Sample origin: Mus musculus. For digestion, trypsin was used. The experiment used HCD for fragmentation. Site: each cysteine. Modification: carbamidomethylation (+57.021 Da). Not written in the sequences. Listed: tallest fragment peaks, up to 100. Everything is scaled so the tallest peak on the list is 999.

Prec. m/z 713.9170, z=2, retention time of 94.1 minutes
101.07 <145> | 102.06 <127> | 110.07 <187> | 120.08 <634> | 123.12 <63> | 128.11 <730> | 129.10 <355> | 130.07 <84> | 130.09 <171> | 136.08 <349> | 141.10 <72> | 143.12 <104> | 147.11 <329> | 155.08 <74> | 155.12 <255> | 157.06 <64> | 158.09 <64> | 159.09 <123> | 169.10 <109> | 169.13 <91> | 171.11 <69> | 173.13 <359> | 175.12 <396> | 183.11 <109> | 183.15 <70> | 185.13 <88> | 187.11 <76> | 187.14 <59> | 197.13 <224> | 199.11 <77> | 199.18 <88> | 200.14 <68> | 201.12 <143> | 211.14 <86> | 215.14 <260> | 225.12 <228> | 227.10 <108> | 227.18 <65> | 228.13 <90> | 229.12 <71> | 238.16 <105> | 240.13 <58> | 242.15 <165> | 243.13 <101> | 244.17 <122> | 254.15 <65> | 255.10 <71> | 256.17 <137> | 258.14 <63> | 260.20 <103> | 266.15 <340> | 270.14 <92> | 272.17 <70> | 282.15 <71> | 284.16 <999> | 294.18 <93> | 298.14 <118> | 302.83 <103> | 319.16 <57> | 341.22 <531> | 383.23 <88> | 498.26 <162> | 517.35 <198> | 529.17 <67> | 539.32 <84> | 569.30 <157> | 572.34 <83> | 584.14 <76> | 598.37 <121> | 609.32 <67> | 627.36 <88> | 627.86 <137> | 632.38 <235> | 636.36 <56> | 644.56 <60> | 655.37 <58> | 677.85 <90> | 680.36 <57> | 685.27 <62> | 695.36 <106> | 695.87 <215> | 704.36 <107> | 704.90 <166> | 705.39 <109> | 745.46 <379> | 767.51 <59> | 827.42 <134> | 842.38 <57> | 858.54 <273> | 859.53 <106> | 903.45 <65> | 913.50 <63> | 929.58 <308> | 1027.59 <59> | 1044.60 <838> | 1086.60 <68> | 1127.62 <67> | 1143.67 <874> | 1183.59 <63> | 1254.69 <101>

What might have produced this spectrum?
1. (ac)-LQVDALIDTIKR - very likely, 85%

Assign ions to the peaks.
175.12 (y1); 517.35 (y4); 632.38 (y5); 745.46 (y6); 858.54 (y7); 929.58 (y8); 1044.60 (y9); 1143.67 (y10); 572.34 (y10 2+); 636.36 (y11 2+); 284.16 (b2); 383.23 (b3); 498.26 (b4); 569.30 (b5); 158.09 (y1-NH3); 1027.59 (y9-NH3); 1254.69 (y11-NH3); 627.36 (y11-H2O 2+); 627.86 (y11-NH3 2+); 266.15 (b2-H2O); 128.11 (a1); 256.17 (a2); 704.90 (precursor-H2O 2+); 185.13 (internal AL); 187.14 (internal TI-CO); 197.13 (internal TI-H2O); 199.18 (internal LI-CO); 200.14 (internal QV-CO); 201.12 (internal ID-CO); 215.14 (internal TI); 227.18 (internal LI); 228.13 (internal QV); 229.12 (internal ID); 101.07 (imm Q)

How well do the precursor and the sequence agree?
Since the calculated m/z is 713.9168, the error works out to +0.2 ppm.

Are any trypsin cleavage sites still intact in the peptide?
1 left uncut: after K11.

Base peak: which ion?
You are looking at b2 at m/z 284.16, which corresponds to the first 2 residues (LQ), charge 1+.

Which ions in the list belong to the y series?
y1, y4, y5, y6, y7, y8, y9, y10 and y11.